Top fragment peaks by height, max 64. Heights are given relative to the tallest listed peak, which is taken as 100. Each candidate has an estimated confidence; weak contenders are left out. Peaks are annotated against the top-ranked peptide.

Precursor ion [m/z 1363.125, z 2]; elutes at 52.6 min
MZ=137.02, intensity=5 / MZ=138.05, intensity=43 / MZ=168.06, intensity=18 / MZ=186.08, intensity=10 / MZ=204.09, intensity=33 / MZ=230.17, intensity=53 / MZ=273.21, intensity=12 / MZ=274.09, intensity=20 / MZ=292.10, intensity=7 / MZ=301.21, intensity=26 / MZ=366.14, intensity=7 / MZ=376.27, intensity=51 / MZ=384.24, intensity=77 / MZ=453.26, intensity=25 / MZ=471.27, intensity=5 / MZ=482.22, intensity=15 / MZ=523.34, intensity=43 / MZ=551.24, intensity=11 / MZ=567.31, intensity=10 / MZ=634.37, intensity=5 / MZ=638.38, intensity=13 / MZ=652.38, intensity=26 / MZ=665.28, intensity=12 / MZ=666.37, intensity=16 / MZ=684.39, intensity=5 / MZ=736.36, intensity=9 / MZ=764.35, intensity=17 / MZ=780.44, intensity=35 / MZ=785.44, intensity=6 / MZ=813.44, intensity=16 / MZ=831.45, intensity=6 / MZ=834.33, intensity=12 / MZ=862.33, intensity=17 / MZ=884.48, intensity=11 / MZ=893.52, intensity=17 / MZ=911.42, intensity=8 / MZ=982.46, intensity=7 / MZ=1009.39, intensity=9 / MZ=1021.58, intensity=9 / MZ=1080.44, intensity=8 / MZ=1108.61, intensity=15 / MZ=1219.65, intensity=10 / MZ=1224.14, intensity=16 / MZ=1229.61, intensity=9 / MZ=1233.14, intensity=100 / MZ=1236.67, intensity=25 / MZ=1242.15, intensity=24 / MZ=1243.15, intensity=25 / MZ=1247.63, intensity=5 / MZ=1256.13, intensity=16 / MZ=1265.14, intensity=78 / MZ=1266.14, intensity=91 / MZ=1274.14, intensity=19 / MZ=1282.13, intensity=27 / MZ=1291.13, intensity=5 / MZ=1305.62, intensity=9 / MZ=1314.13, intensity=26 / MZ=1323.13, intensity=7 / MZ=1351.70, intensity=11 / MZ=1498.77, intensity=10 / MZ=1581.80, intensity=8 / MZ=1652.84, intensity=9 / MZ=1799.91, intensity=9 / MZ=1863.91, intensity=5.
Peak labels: y(1) (376.27), y(2) (523.34), y(3) (652.38), y(4) (780.44), y(5) (893.52), y(6) (1021.58), y(7) (1108.61), y(8) (1236.67), y(9) (1351.70), y(10) (1498.77), y(13) (1863.91), b(1) (301.21), b(2) (482.22), b(5) (862.33), b(6) (1009.39), b(7) (1080.44), y(3)-H2O (634.37), y(8)-NH3 (1219.65), y(11)-CH4SO (1581.80), y(12)-CH4SO (1652.84), y(13)-CH4SO (1799.91), b(2)-H3PO4 (384.24), b(3)-H3PO4 (551.24), b(4)-H3PO4 (665.28), b(5)-H3PO4 (764.35), b(6)-H3PO4 (911.42), b(7)-H3PO4 (982.46), a(1) (273.21), a(5) (834.33), precursor-H3PO4++ (1314.13), cleaved tag (230.17)
Interpretation: (tmt)-AT(ph)S(ph)NVFAM(ox)FDQSQIQEFK(tmt)
Conf.: near certain, 99%
Modifications: a TMT 6/10/11-plex tag on the N-terminus, phosphorylation on T2, phosphorylation on S3, oxidation on M8 and a TMT 6/10/11-plex tag on K18; Molecular formula: C109[13C]8H181N25[15N]2O41P2S; Calculated monoisotopic mass: 2724.2313 Da; Explained intensity: 46%; Bonds covered: 15 of 17; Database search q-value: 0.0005; Order not shown by the fragments: S3-V5

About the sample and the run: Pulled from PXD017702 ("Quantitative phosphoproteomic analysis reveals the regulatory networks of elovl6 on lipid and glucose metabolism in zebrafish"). The specimen is from Danio rerio. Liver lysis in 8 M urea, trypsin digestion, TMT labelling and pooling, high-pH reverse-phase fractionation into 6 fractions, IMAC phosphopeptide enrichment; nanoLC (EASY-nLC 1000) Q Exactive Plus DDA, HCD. Experimental condition: material: liver; extract: IMAC phosphopeptide enrichment; tmt mix: wild type and elovl6 knockout livers. Proteins were cut into peptides with trypsin. Note that the data were acquired on Q Exactive Plus with HCD fragmentation.